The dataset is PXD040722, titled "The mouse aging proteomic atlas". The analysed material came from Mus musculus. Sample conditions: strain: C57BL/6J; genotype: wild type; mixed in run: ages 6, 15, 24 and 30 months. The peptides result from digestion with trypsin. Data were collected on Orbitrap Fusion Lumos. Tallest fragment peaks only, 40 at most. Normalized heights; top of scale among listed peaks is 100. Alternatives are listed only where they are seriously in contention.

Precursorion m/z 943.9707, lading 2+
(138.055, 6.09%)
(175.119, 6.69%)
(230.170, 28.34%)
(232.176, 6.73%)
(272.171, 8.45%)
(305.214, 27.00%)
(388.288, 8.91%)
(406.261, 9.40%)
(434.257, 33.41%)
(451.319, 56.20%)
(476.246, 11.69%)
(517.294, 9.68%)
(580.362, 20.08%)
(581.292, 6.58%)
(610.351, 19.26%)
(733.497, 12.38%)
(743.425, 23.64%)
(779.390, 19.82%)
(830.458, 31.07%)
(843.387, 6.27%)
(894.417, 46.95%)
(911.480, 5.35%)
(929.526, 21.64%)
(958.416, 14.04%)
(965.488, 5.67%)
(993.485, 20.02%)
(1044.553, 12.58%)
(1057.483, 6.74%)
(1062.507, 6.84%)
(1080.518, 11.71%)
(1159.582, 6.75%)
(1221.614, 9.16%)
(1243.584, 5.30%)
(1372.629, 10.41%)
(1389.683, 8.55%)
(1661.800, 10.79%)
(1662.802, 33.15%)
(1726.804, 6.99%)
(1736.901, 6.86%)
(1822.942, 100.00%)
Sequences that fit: {"[TMTpro]-EM[Oxidation]FDDVSYEK[TMTpro]": 0.99}
Formula: C71[13C]14H129N13[15N]4O28S
Calculated mass: 1885.9265 Da
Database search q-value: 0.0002
Observed mass: 1885.927 Da
Order taken from the database: none
Fragment ions:
(138.055, 6.09%) (unknown)
(175.119, 6.69%) (unknown)
(230.170, 28.34%) (unknown)
(232.176, 6.73%) (unknown)
(272.171, 8.45%) (unknown)
(305.214, 27.00%) (intact tag)
(388.288, 8.91%) (unknown)
(406.261, 9.40%) (a1)
(434.257, 33.41%) (b1)
(451.319, 56.20%) (y1)
(476.246, 11.69%) (unknown)
(517.294, 9.68%) (b2-CH4SO)
(580.362, 20.08%) (y2)
(581.292, 6.58%) (b2)
(610.351, 19.26%) (unknown)
(733.497, 12.38%) (unknown)
(743.425, 23.64%) (y3)
(779.390, 19.82%) (b4-CH4SO)
(830.458, 31.07%) (y4)
(843.387, 6.27%) (b4)
(894.417, 46.95%) (b5-CH4SO)
(911.480, 5.35%) (unknown)
(929.526, 21.64%) (y5)
(958.416, 14.04%) (b5)
(965.488, 5.67%) (unknown)
(993.485, 20.02%) (b6-CH4SO)
(1044.553, 12.58%) (y6)
(1057.483, 6.74%) (b6)
(1062.507, 6.84%) (unknown)
(1080.518, 11.71%) (b7-CH4SO)
(1159.582, 6.75%) (y7)
(1221.614, 9.16%) (unknown)
(1243.584, 5.30%) (b8-CH4SO)
(1372.629, 10.41%) (b9-CH4SO)
(1389.683, 8.55%) (y9-CH4SO)
(1661.800, 10.79%) (unknown)
(1662.802, 33.15%) (unknown)
(1726.804, 6.99%) (unknown)
(1736.901, 6.86%) (unknown)
(1822.942, 100.00%) (unknown)